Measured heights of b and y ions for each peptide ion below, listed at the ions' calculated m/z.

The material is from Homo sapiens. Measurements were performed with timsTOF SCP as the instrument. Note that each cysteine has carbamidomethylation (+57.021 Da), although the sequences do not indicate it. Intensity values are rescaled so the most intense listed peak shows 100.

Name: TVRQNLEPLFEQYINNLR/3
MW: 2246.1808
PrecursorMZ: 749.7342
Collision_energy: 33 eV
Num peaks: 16
201.627 5 y3++
288.203 43 y2
421.230 100 b7++
469.756 85 b8++
516.289 56 y4
526.298 68 b9++
599.326 42 b5
599.833 75 b10++
629.373 59 y5
703.875 54 y11++
728.383 36 b12++
792.436 26 y6
841.453 41 b7
920.495 27 y7
1051.589 12 b9
1309.690 24 y10

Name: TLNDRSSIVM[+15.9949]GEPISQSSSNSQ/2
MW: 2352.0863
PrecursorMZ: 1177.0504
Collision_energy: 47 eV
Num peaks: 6
609.247 89 y6
737.306 100 y7
824.338 17 y8
986.527 58 b9
1034.475 86 y10
1319.626 67 b12

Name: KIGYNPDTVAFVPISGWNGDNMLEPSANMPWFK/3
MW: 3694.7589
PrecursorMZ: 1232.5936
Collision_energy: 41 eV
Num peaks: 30
294.181 100 y2
462.271 47 b4
480.261 67 y3
539.263 82 y9++
577.313 90 y4
603.811 49 b11++
653.346 82 b12++
708.354 38 y5
758.414 78 b14++
788.394 80 b7
801.930 66 b15++
822.397 47 y6
893.434 40 y7
923.480 59 b17++
980.502 78 b18++
988.510 77 b9
1059.547 22 b10
1077.519 56 y9
1090.980 37 y19++
1189.068 35 b22++
1196.048 52 y21++
1206.561 45 y10
1206.615 55 b11
1245.610 35 b23++
1305.684 44 b12
1310.131 66 b24++
1319.117 45 y23++
1319.645 25 y11
1354.635 41 y24++
1564.729 7 y13

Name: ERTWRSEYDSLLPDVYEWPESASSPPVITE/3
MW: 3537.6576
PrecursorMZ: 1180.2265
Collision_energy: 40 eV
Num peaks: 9
362.192 94 y3
387.199 8 b3
558.313 62 y5
655.366 83 y6
712.334 100 b11++
768.876 72 b12++
924.450 47 b15++
1070.503 40 b17++
1645.786 69 b28++

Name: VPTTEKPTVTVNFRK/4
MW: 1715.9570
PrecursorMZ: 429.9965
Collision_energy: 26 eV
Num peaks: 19
303.214 73 y2
332.200 90 y5++
382.724 63 y6++
399.224 45 b4
427.735 73 b8++
432.259 93 y7++
450.282 41 y3
482.782 55 y8++
528.266 56 b5
531.309 93 y9++
564.325 100 y4
595.356 62 y10++
656.361 55 b6
663.394 88 y5
710.401 56 y12++
764.441 87 y6
863.510 40 y7
964.557 5 y8
1061.610 33 y9

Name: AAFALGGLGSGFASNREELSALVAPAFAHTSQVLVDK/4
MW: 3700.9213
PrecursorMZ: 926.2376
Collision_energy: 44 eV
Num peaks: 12
262.140 100 y2
290.150 80 b3
361.187 61 b4
361.208 42 y3
474.292 40 y4
531.293 50 b6
701.398 36 b8
706.880 56 y13++
791.933 95 y15++
883.994 52 y17++
1244.663 34 y11
1412.753 29 y13

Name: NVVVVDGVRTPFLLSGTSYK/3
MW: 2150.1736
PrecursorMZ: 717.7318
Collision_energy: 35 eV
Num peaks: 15
214.119 85 b2
313.187 99 b3
412.255 25 b4
498.256 69 y4
511.324 49 b5
555.277 49 y5
642.309 17 y6
685.377 84 y12++
763.422 63 y14++
820.936 51 y15++
827.470 29 b16++
870.470 80 y16++
920.004 75 y17++
921.510 59 b18++
969.538 100 y18++